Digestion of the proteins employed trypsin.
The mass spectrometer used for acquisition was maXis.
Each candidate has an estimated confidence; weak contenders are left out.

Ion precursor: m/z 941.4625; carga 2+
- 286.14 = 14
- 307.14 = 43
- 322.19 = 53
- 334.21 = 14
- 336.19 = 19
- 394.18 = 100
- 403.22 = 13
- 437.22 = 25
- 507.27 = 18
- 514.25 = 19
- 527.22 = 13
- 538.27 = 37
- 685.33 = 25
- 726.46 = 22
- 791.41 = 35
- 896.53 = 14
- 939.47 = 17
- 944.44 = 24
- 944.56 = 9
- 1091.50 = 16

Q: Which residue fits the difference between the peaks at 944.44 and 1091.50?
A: The interval measures 147.06 and matches phenylalanine (F), residue mass 147.07.

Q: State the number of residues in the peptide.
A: Residue count: 16.

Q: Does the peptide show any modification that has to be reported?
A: Yes, this peptide has carbamidomethylation on C7 and carbamidomethylation on C15.

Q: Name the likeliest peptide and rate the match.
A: ALHDTFC[Carbamidomethyl]VFGNILSC[Carbamidomethyl]K
Est. probability: 99%
Could also be: none

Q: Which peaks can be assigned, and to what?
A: y3 at 394.18, b3 at 322.19, y2 at 307.14, b5 at 538.27, y7 at 791.41, b4 at 437.22, b6 at 685.33, b8 at 944.44, y4 at 507.27, b9 at 1091.50

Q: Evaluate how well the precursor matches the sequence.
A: Taking 941.4529 as the calculated m/z, the error equals +10.2 ppm.

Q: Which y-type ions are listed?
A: y2, y3, y4 and y7.

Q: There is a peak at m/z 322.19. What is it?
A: That's b3 at m/z 322.19, in other words the first 3 residues (ALH), charge 1+.